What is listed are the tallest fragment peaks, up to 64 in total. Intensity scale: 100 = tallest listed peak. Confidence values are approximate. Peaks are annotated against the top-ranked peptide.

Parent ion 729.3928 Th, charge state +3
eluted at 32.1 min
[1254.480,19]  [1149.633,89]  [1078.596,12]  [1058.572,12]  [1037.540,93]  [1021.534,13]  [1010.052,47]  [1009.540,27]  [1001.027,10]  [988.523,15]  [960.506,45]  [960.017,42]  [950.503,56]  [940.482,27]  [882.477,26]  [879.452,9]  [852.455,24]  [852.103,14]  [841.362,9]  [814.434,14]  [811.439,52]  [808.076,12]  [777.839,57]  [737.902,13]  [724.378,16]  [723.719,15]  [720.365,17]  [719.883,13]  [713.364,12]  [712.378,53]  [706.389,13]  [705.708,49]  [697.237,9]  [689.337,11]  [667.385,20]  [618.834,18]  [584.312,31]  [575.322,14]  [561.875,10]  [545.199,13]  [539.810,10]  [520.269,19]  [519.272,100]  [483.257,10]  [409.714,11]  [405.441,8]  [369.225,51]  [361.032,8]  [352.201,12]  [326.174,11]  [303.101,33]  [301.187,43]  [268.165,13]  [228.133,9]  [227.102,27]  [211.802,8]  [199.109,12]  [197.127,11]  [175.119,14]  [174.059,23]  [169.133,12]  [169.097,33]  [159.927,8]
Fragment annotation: 169.10 is b2; 169.13 is internal PV-CO; 175.12 is y1; 197.13 is internal PV; 199.11 is internal PE-CO; 227.10 is internal PE; 228.13 is internal VQ; 268.17 is b3; 352.20 is y3-NH3; 369.23 is y3; 483.26 is b5; 519.27 is y9++; 575.32 is b11++; 584.31 is y5; 618.83 is y11++; 667.39 is internal PRVDAK; 705.71 is y19+++; 712.38 is y6; 723.72 is precursor-NH3+++; 737.90 is b14++; 811.44 is y7; 852.46 is y15++; 940.48 is y8; 950.50 is b9; 960.02 is y17++; 1001.03 is y18-NH3++; 1009.54 is y18++; 1021.53 is b10; 1037.54 is y9; 1149.63 is b11
Peptide call: APVSQPRVDAKPEVQSQPPR 0.99
Calculated monoisotopic mass: 2185.1604 Da
Error: -1.7 ppm
Neutral mass: 2185.157 Da
Residues whose order the peaks leave open: S4-Q5, P6-D9, S16-Q17

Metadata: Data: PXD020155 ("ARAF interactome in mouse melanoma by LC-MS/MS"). Material from Mus musculus was analysed. Experimental condition: strain: NRAS-mutated mouse melanoma cells; material: cultured melanoma cells; medium: HAM F-12 with 10% fetal bovine serum; extract: anti-ARAF immunoprecipitation, on-bead tryptic digest. Proteolysis was carried out with trypsin. Instrument: Q Exactive HF-X; fragmentation: HCD.